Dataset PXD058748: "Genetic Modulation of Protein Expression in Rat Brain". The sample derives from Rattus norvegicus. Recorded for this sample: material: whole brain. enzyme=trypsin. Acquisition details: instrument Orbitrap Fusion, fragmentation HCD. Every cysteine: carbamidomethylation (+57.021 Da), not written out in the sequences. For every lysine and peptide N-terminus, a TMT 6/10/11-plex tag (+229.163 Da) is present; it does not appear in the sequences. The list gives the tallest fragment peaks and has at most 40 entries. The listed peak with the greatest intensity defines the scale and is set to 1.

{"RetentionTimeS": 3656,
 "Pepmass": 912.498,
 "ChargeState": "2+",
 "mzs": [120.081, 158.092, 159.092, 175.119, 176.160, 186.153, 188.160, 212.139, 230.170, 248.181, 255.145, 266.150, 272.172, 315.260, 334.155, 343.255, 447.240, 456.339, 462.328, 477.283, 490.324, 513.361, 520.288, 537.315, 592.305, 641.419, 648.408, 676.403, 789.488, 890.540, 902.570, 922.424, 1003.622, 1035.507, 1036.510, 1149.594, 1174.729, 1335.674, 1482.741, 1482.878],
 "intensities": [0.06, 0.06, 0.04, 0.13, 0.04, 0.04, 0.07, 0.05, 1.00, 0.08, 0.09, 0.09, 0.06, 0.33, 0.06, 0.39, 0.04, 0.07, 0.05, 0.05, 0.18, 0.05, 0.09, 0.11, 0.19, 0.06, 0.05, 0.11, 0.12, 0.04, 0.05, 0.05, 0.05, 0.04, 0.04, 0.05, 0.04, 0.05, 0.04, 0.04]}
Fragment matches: y1 (175.119); y5 (592.305); y9 (922.424); y10 (1035.507); b1 (343.255); b2 (490.324); b3 (676.403); b4 (789.488); b5 (902.570); y1-NH3 (158.092); a1 (315.260); a2 (462.328); a3 (648.408); int FW (334.155); int FWL (447.240); imm F (120.081); imm W (159.092); tag ion (230.170); y10 iso1 (1036.510)
Peptide candidates:
- IFWLLAGSDSQTTR (99%)
Formula: C80[13C]4H131N20[15N]O24 | Calculated mass: 1822.9780 Da | Stretches of unproven order: A6-D9, S10-T13